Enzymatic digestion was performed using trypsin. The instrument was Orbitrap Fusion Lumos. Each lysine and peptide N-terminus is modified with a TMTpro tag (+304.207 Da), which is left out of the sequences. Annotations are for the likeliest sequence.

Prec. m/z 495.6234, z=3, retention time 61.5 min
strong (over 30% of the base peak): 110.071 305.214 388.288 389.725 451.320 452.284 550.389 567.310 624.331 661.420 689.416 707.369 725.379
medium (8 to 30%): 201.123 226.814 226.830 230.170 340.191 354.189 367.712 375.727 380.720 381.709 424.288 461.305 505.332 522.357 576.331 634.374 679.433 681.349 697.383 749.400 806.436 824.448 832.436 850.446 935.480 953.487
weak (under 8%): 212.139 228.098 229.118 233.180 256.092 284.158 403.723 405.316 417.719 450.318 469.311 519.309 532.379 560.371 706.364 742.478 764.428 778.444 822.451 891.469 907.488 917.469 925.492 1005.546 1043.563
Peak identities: nothing assigned
Peptide candidates: unidentified